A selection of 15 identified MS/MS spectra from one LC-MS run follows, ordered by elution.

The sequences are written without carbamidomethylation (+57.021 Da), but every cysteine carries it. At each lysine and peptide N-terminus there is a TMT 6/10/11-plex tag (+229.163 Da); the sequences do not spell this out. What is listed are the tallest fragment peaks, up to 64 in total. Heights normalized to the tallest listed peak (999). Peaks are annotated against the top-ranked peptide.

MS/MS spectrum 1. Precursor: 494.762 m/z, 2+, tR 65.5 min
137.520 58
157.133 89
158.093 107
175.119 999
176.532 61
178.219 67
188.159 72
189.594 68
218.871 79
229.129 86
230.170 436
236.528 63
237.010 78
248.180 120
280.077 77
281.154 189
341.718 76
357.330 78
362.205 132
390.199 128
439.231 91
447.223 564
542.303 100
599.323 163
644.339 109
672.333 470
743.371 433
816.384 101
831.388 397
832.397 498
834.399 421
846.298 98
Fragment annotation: 158.093 (y1-NH3+); 175.119 (y1+); 229.129 (y2-NH3+); 230.170 (tag ion); 362.205 (a1+); 390.199 (b1+); 447.223 (b2+); 542.303 (y5+); 599.323 (y6+); 644.339 (a4+); 672.333 (b4+); 743.371 (b5+)
Call: CGPQAAR [98%]
Formula: C37[13C]4H70N13[15N]O12S
Protein match: Protein O-mannosyl-transferase 2 (POMT2, Q9UKY4)
Taxon: Homo sapiens
Precursor neutral mass: 987.509 Da
Residues the ladder does not order: P3-Q4

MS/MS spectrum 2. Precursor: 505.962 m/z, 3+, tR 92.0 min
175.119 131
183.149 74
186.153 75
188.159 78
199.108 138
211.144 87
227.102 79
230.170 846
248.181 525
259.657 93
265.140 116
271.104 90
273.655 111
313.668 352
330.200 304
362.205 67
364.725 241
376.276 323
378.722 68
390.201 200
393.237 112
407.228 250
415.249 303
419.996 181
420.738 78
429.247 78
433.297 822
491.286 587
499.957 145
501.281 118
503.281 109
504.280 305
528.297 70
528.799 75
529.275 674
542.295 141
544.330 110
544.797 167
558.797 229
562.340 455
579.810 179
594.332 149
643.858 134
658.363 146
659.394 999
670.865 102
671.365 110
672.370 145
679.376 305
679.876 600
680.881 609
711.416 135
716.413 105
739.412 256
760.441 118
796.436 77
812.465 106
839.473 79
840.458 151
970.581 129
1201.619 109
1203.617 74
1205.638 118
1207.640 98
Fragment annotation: 183.149 (int. PL-CO); 199.108 (int. TP); 211.144 (int. PL); 227.102 (int. PE); 230.170 (tag ion); 265.140 (b2-NH3++); 273.655 (b2++); 313.668 (b3-NH3++); 330.200 (y4++); 362.205 (a1+); 376.276 (y1+); 378.722 (b4++); 390.201 (b1+); 420.738 (b5-NH3++); 429.247 (b5++); 433.297 (y2+); 499.957 (precursor-H2O+++); 528.297 (b2-H2O+); 529.275 (b2-NH3+); 542.295 (b7++); 544.330 (y3-H2O+); 562.340 (y3+); 659.394 (y4+); 739.412 (b4-NH3+); 760.441 (y5+); 839.473 (b5-H2O+); 840.458 (b5-NH3+); 970.581 (y7+)
Call: CRPLTPEGK [99%]
Formula: C60[13C]8H116N16[15N]2O18S
Protein match: NPC intracellular cholesterol transporter 1 (NPC1, O15118)
Taxon: Homo sapiens
Precursor neutral mass: 1514.864 Da
Residues the ladder does not order: P3-L4

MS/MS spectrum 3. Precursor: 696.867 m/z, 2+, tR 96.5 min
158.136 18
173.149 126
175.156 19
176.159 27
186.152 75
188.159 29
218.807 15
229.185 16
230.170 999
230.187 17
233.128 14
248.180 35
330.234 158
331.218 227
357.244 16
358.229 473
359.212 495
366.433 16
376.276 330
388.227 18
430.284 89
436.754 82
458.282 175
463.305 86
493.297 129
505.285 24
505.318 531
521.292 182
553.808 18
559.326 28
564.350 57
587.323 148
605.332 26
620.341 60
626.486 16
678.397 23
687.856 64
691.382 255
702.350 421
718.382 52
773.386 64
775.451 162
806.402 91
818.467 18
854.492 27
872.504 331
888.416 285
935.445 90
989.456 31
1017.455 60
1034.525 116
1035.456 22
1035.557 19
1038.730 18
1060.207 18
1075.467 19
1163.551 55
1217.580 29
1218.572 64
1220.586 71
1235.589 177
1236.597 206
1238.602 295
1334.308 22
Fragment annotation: 230.170 (tag ion); 331.218 (a1+); 359.212 (b1+); 376.276 (y1+); 430.284 (a2+); 458.282 (b2+); 505.318 (y2+); 559.326 (a3+); 587.323 (b3+); 620.341 (y3+); 687.856 (precursor-H2O++); 691.382 (y4+); 702.350 (b4+); 773.386 (b5+); 806.402 (y5+); 888.416 (b6+); 935.445 (y6+); 989.456 (a7+); 1017.455 (b7+); 1034.525 (y7+)
Call: EVEDADEK [99%]
Formula: C53[13C]8H99N11[15N]2O23
Protein match: 17S U2 SnRNP complex component HTATSF1 (HTATSF1, O43719)
Taxon: Homo sapiens
Precursor neutral mass: 1391.719 Da
Residues the ladder does not order: none

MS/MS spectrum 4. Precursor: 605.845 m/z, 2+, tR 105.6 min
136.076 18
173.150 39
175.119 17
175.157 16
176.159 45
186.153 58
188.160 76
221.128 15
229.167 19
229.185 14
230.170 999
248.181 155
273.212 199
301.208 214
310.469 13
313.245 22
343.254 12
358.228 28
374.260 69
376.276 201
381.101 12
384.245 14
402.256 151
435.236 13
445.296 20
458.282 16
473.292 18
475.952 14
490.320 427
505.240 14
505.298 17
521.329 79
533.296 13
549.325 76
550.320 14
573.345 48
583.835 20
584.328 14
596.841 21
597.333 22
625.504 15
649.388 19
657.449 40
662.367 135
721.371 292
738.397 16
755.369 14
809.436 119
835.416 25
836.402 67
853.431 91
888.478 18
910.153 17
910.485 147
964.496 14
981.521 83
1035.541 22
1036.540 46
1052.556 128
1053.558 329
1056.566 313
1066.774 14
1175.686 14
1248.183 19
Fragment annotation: 230.170 (tag ion); 273.212 (a1+); 301.208 (b1+); 374.260 (a2+); 376.276 (y1+); 384.245 (b2-H2O+); 402.256 (b2+); 473.292 (y2-NH3+); 490.320 (y2+); 521.329 (a3+); 549.325 (b3+); 596.841 (precursor-H2O++); 597.333 (precursor-NH3++); 662.367 (y4+); 721.371 (b5+); 809.436 (y5+); 835.416 (b6+); 910.485 (y6+)
Call: ATFGDNK [98%]
Formula: C48[13C]8H89N11[15N]2O16
Protein match: Prolyl endopeptidase-like (PREPL, Q4J6C6)
Taxon: Homo sapiens
Precursor neutral mass: 1209.675 Da
Residues the ladder does not order: G4-D5

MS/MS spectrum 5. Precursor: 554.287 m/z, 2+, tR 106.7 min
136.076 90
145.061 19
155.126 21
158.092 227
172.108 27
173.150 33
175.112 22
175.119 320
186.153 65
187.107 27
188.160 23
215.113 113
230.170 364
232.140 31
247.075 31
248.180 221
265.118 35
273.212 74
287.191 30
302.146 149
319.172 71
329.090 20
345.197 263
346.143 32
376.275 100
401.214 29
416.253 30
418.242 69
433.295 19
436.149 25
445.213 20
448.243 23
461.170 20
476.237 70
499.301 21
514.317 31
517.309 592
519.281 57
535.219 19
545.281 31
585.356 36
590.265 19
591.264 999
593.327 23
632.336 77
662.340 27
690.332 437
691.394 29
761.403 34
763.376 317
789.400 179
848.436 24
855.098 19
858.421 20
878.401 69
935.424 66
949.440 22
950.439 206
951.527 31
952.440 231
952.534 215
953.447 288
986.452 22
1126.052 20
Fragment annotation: 145.061 (int. SG); 158.092 (y1-NH3+); 175.119 (y1+); 187.107 (int. VS); 215.113 (y2-NH3+); 230.170 (tag ion); 232.140 (y2+); 247.075 (int. MD); 302.146 (y3-NH3+); 319.172 (y3+); 345.197 (b1+); 346.143 (int. MDV); 401.214 (y4-NH3+); 418.242 (y4+); 445.213 (int. MDVV); 448.243 (a2+); 476.237 (b2+); 499.301 (y5-H2O+); 517.309 (y5+); 545.281 (precursor-H2O++); 591.264 (b3+); 632.336 (y6+); 662.340 (a4+); 690.332 (b4+); 761.403 (a5+); 763.376 (y7+); 789.400 (b5+); 858.421 (b6-H2O+)
Call: DMDVVSGR [99%]
Formula: C42[13C]4H79N12[15N]O16S
Protein match: Fibulin-5 (FBLN5, Q9UBX5)
Taxon: Homo sapiens
Precursor neutral mass: 1106.559 Da
Residues the ladder does not order: none

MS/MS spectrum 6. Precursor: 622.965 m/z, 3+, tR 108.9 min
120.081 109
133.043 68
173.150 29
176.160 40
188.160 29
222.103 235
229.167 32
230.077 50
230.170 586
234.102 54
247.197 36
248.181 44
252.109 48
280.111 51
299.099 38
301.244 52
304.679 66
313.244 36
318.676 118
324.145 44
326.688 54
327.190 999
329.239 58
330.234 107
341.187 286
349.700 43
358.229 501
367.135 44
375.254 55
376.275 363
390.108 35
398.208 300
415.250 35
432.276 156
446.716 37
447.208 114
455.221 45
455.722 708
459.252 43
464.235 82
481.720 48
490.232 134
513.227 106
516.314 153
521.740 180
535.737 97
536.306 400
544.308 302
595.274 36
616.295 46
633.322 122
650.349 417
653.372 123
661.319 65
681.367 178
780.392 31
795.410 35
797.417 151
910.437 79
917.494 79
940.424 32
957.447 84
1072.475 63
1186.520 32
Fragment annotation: 120.081 (immonium F); 133.043 (immonium C(cam)); 230.077 (int. ND); 230.170 (tag ion); 252.109 (int. HN); 324.145 (int. WH); 330.234 (a1+); 341.187 (b3++); 358.229 (b1+); 367.135 (int. HND); 376.275 (y1+); 390.108 (int. NDC); 398.208 (b4++); 446.716 (b5-H2O++); 447.208 (b5-NH3++); 455.722 (b5++); 516.314 (a2+); 535.737 (b6++); 536.306 (y2+); 544.308 (b2+); 633.322 (y3-NH3+); 650.349 (y3+); 653.372 (a3+); 681.367 (b3+); 780.392 (y4-NH3+); 795.410 (b4+); 797.417 (y4+); 910.437 (b5+); 940.424 (y5-NH3+); 957.447 (y5+); 1072.475 (y6+); 1186.520 (y7+)
Call: QWHNDCFNCK [99%]
Formula: C75[13C]8H121N21[15N]2O22S2
Protein match: Four and a half LIM domains protein 2 (FHL2, Q14192)
Taxon: Homo sapiens
Precursor neutral mass: 1865.873 Da
Residues the ladder does not order: none

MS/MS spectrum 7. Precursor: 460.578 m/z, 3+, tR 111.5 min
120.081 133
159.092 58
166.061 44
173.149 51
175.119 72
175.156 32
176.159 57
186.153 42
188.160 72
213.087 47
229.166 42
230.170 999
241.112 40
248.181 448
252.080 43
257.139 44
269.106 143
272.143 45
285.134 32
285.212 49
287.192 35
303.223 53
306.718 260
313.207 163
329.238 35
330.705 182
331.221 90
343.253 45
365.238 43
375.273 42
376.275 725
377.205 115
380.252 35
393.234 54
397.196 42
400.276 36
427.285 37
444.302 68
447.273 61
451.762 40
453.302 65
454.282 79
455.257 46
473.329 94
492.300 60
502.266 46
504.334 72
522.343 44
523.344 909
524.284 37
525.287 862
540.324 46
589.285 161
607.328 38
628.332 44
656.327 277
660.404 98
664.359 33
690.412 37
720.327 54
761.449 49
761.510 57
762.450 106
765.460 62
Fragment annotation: 120.081 (immonium F); 230.170 (tag ion); 330.705 (y3++); 376.275 (y1+); 377.205 (b1+); 502.266 (y6++); 523.344 (y2+); 525.287 (b3-CH4SO+); 589.285 (b3+); 656.327 (b4-CH4SO+); 660.404 (y3+); 720.327 (b4+)
Call: M[Oxidation]PDMHFK [99%]
Formula: C56[13C]8H100N12[15N]2O15S2
Protein match: Neuroblast differentiation-associated protein AHNAK (AHNAK, Q09666)
Taxon: Homo sapiens
Precursor neutral mass: 1378.712 Da
Residues the ladder does not order: P2-D3

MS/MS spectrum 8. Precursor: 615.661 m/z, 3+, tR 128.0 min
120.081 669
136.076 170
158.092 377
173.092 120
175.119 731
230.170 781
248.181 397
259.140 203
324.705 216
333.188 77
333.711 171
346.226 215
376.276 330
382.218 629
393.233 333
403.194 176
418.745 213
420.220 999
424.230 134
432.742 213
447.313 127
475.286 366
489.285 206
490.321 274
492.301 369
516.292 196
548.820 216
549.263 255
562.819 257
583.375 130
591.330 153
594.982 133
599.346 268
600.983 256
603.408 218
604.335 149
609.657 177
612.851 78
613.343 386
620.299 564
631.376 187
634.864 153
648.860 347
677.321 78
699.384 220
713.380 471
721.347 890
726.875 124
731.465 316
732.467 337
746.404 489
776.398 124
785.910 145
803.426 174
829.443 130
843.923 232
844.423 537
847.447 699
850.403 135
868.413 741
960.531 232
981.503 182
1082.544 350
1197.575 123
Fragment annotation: 120.081 (immonium F); 136.076 (immonium Y); 158.092 (y1-NH3+); 173.092 (int. TA); 175.119 (y1+); 230.170 (tag ion); 259.140 (y2-NH3+); 324.705 (b3++); 333.188 (y3+); 382.218 (b4++); 393.233 (b1+); 403.194 (y4-NH3+); 420.220 (y4+); 424.230 (b5-NH3++); 432.742 (b5++); 489.285 (b6++); 492.301 (b2+); 549.263 (y5+); 562.819 (b7++); 604.335 (b8-H2O++); 609.657 (precursor-H2O+++); 613.343 (b8++); 620.299 (y6+); 631.376 (b3-NH3+); 648.860 (b9++); 713.380 (b10++); 721.347 (y7+); 726.875 (y13++); 746.404 (b4-NH3+); 776.398 (b12-H2O++); 847.447 (b5-NH3+); 850.403 (y8-H2O+); 868.413 (y8+); 960.531 (b6-NH3+); 981.503 (y9+); 1082.544 (y10+); 1197.575 (y11+)
Call: YVRDTLFTAESGTR [99%]
Formula: C78[13C]4H130N21[15N]O26
Protein match: Collagen alpha-1(XIV) chain (COL14A1, Q05707)
Taxon: Homo sapiens
Precursor neutral mass: 1843.961 Da
Residues the ladder does not order: G12-T13

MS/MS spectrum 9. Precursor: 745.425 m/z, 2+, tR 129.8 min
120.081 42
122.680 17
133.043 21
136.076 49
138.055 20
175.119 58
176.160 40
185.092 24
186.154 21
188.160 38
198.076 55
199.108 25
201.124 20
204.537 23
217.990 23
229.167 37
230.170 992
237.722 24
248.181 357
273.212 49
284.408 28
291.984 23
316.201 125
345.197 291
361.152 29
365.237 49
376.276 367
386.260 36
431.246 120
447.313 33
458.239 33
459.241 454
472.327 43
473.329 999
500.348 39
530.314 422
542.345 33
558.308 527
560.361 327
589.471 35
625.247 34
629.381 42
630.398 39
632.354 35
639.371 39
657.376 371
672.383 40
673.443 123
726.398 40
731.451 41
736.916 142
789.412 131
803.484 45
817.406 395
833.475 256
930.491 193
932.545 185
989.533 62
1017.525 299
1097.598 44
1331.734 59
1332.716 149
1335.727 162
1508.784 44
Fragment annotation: 133.043 (immonium C(cam)); 185.092 (int. SP); 201.124 (int. LS); 230.170 (tag ion); 345.197 (b1+); 361.152 (int. CLS); 376.276 (y1+); 431.246 (a2+); 459.241 (b2+); 473.329 (y2+); 530.314 (a3+); 542.345 (y3-H2O+); 558.308 (b3+); 560.361 (y3+); 629.381 (a4+); 639.371 (b4-H2O+); 657.376 (b4+); 673.443 (y4+); 736.916 (precursor-NH3++); 789.412 (a5+); 817.406 (b5+); 833.475 (y5+); 930.491 (b6+); 932.545 (y6+); 989.533 (a7+); 1017.525 (b7+)
Call: DNVVCLSPK [99%]
Formula: C59[13C]8H114N14[15N]2O19S
Protein match: 60S ribosomal export protein NMD3 (NMD3, Q96D46)
Taxon: Homo sapiens
Precursor neutral mass: 1488.835 Da
Residues the ladder does not order: none

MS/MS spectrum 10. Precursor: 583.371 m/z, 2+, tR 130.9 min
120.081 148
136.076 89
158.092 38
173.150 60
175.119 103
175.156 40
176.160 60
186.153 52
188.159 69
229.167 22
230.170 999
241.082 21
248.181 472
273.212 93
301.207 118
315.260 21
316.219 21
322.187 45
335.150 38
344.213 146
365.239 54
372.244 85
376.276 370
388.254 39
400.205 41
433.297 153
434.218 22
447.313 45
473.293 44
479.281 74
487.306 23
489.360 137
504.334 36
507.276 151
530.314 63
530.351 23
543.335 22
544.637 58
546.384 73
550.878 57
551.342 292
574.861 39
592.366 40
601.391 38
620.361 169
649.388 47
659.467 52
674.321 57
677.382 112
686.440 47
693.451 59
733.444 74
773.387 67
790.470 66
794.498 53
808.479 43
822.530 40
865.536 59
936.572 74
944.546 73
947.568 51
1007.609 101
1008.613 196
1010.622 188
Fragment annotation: 120.081 (immonium F); 230.170 (tag ion); 273.212 (a1+); 301.207 (b1+); 372.244 (b2+); 376.276 (y1+); 473.293 (b3+); 489.360 (y2+); 530.314 (b4+); 574.861 (precursor-NH3++); 649.388 (a5+); 677.382 (b5+); 693.451 (y4+); 790.470 (b6+); 794.498 (y5+); 865.536 (y6+)
Call: AATGFLK [99%]
Formula: C49[13C]8H94N10[15N]2O13
Protein match: DIS3-like exonuclease 2 (DIS3L2, Q8IYB7)
Taxon: Homo sapiens
Precursor neutral mass: 1164.727 Da
Residues the ladder does not order: none

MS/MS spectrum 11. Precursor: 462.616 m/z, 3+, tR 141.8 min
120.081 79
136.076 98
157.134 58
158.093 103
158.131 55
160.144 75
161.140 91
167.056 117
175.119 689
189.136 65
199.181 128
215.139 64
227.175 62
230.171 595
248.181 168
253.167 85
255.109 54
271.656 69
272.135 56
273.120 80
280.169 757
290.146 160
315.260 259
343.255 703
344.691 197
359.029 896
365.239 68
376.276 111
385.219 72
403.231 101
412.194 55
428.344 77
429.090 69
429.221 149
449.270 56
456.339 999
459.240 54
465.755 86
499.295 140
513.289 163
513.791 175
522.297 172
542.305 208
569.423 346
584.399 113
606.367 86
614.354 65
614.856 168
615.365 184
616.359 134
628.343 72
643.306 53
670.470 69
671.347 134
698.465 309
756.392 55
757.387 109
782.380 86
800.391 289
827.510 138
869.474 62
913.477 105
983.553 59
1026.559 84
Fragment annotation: 158.093 (y1-NH3+); 175.119 (y1+); 199.181 (int. LI-CO); 227.175 (int. LI); 230.171 (tag ion); 271.656 (y4-NH3++); 272.135 (y2-H2O+); 273.120 (y2-NH3+); 280.169 (y4++); 290.146 (y2+); 315.260 (a1+); 343.255 (b1+); 344.691 (y5++); 385.219 (int. LRD); 428.344 (a2+); 429.221 (y3-NH3+); 456.339 (b2+); 465.755 (y7++); 513.289 (y8-H2O++); 513.791 (y8-H2O++ isotope); 522.297 (y8++); 542.305 (y4-NH3+); 569.423 (b3+); 606.367 (b8++); 670.470 (a4+); 671.347 (y5-NH3+); 698.465 (b4+); 800.391 (y6-NH3+); 827.510 (b5+); 913.477 (y7-NH3+); 1026.559 (y8-NH3+)
Call: ILIEELRDR [99%]
Formula: C58[13C]4H109N16[15N]O18
Protein match: N-acetyl-D-glucosamine kinase (NAGK, Q9UJ70)
Taxon: Homo sapiens
Precursor neutral mass: 1384.826 Da
Residues the ladder does not order: L6-R7

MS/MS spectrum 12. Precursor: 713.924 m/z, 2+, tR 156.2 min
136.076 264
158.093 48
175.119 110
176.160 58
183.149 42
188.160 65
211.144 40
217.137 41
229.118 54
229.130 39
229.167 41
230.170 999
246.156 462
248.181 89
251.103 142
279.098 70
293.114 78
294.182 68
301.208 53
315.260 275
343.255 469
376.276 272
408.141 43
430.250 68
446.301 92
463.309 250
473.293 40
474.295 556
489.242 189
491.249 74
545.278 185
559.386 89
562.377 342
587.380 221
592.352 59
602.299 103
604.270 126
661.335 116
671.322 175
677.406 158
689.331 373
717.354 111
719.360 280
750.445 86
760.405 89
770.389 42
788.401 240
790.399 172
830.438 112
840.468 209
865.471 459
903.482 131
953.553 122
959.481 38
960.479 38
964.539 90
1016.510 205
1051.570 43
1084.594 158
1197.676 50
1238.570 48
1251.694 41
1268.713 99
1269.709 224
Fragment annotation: 136.076 (immonium Y); 230.170 (tag ion); 251.103 (int. YD-CO); 279.098 (int. YD); 315.260 (a1+); 343.255 (b1+); 376.276 (y1+); 446.301 (a2+); 463.309 (y2+); 474.295 (b2+); 491.249 (int. IYDV); 559.386 (a3+); 562.377 (y3+); 587.380 (b3+); 677.406 (y4+); 750.445 (b4+); 840.468 (y5+); 865.471 (b5+); 953.553 (y6+); 964.539 (b6+); 1051.570 (b7+); 1084.594 (y7+)
Call: LMIYDVSK [99%]
Formula: C60[13C]8H113N11[15N]2O17S
Protein match: Immunoglobulin lambda variable 2-11 (IGLV2-11, P01706)
Taxon: Homo sapiens
Precursor neutral mass: 1425.833 Da
Residues the ladder does not order: none

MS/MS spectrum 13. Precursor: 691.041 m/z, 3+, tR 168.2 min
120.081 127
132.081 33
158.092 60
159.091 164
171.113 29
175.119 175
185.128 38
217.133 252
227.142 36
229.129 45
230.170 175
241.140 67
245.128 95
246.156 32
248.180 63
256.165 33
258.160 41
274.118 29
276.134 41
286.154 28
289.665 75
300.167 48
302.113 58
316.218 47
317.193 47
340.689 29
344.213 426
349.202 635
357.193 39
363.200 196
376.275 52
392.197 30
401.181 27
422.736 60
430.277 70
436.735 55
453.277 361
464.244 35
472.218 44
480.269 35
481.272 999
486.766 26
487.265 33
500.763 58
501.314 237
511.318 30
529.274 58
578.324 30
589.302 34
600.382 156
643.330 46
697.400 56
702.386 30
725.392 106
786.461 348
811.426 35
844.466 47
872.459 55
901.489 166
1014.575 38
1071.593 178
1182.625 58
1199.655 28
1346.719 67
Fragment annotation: 120.081 (immonium F); 158.092 (y1-NH3+); 159.091 (immonium W); 171.113 (int. GL); 175.119 (y1+); 185.128 (int. AL); 217.133 (int. PF-CO); 229.129 (y2-NH3+); 230.170 (tag ion); 241.140 (b2++); 245.128 (int. PF); 246.156 (y2+); 256.165 (int. ALA); 258.160 (int. WV-CO); 274.118 (int. DW-CO); 276.134 (int. FQ); 286.154 (int. WV); 289.665 (b3++); 300.167 (y3-NH3+); 302.113 (int. DW); 316.218 (a1+); 317.193 (y3+); 344.213 (b1+); 357.193 (int. WVA); 363.200 (b4++); 392.197 (int. PFF); 401.181 (int. DWV); 430.277 (y4+); 436.735 (b5++); 453.277 (a2+); 464.244 (b2-NH3+); 472.218 (int. GLDW); 481.272 (b2+); 500.763 (b6++); 501.314 (y5+); 529.274 (b7++); 578.324 (b3+); 600.382 (y6+); 643.330 (b9++); 697.400 (a4+); 725.392 (b4+); 786.461 (y7+); 844.466 (a5+); 872.459 (b5+); 901.489 (y8+); 1014.575 (y9+); 1071.593 (y10+); 1182.625 (y11-NH3+); 1199.655 (y11+); 1346.719 (y12+)
Call: NHPFFQGLDWVALAAR [99%]
Formula: C95[13C]4H144N25[15N]O23
Protein match: Ribosomal protein S6 kinase alpha-4 (RPS6KA4, O75676)
Taxon: Homo sapiens
Precursor neutral mass: 2070.101 Da
Residues the ladder does not order: none

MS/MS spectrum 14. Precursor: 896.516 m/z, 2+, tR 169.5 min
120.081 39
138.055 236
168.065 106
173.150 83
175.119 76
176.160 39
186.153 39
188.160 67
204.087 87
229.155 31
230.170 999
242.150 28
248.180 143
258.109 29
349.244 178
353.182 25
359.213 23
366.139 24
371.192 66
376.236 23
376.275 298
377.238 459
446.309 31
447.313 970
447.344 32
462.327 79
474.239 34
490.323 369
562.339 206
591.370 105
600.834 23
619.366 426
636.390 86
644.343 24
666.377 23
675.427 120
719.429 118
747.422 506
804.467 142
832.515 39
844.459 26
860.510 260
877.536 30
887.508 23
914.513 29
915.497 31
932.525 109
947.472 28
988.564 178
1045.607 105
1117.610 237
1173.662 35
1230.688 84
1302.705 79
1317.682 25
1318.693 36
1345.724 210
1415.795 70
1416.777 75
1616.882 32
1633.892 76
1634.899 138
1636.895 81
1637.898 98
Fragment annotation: 120.081 (immonium F); 230.170 (tag ion); 242.150 (int. QL); 258.109 (int. EQ); 349.244 (a1+); 353.182 (int. LEQ-H2O); 371.192 (int. LEQ); 376.275 (y1+); 377.238 (b1+); 447.313 (y2+); 462.327 (a2+); 490.323 (b2+); 562.339 (y3+); 591.370 (a3+); 619.366 (b3+); 675.427 (y4+); 719.429 (a4+); 747.422 (b4+); 804.467 (y5+); 832.515 (a5+); 860.510 (b5+); 887.508 (precursor-H2O++); 914.513 (y6-H2O+); 915.497 (y6-NH3+); 932.525 (y6+); 988.564 (b6+); 1045.607 (y7+); 1117.610 (b7+); 1173.662 (y8+); 1230.688 (b8+); 1302.705 (y9+); 1345.724 (b9+); 1415.795 (y10+)
Call: FLEQLQELDAK [99%]
Formula: C76[13C]8H136N16[15N]2O24
Protein match: Vacuolar protein sorting-associated protein 52 homolog (VPS52, Q8N1B4)
Taxon: Homo sapiens
Precursor neutral mass: 1791.017 Da
Residues the ladder does not order: none

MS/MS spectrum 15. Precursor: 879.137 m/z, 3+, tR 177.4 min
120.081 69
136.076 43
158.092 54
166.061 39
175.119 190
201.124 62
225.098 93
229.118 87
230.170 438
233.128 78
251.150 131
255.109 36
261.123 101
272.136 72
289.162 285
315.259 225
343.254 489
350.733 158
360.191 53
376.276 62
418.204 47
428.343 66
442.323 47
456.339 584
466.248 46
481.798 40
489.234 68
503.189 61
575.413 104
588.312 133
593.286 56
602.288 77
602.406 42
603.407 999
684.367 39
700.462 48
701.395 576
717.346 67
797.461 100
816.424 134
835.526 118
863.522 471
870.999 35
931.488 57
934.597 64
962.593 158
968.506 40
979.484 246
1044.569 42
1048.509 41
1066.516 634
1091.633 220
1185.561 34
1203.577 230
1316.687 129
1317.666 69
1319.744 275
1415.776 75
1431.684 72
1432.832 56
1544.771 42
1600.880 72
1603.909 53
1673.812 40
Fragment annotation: 120.081 (immonium F); 136.076 (immonium Y); 158.092 (y1-NH3+); 175.119 (y1+); 201.124 (int. VE-CO); 225.098 (int. HS); 229.118 (int. VE); 230.170 (tag ion); 233.128 (int. PY-CO); 251.150 (int. LH); 261.123 (int. PY); 272.136 (y2-NH3+); 289.162 (y2+); 315.259 (a1+); 343.254 (b1+); 360.191 (int. PYV); 418.204 (y3+); 428.343 (a2+); 456.339 (b2+); 489.234 (int. PYVE); 503.189 (int. HSYD); 575.413 (a3+); 588.312 (y5+); 593.286 (y10-H2O++); 602.288 (y10++); 603.407 (b3+); 684.367 (y6-NH3+); 700.462 (b4+); 701.395 (y6+); 717.346 (int. PYVELD); 816.424 (y7+); 835.526 (a5+); 863.522 (b5+); 934.597 (a6+); 962.593 (b6+); 979.484 (y8+); 1048.509 (y9-H2O+); 1066.516 (y9+); 1091.633 (b7+); 1185.561 (y10-H2O+); 1203.577 (y10+); 1319.744 (b9+); 1431.684 (y12+); 1432.832 (b10+); 1544.771 (y13+); 1673.812 (y14+)
Call: LIFPYVELDLHSYDLGIENR [99%]
Formula: C120[13C]4H188N27[15N]O35
Protein match: Isocitrate dehydrogenase [NADP] cytoplasmic (IDH1, O75874)
Taxon: Homo sapiens
Precursor neutral mass: 2634.389 Da
Residues the ladder does not order: G16-I17

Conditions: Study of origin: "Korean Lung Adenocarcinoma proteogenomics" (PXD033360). The biological material was derived from Homo sapiens. Conditions of this sample: material: lung tissue; clinical group: never-smoker lung adenocarcinoma without EGFR or ALK alteration; extract: tryptic peptides, high-pH reversed-phase fraction, global proteome; fraction: 22. Enzyme used for proteolysis: trypsin. Acquisition: HCD on Q Exactive.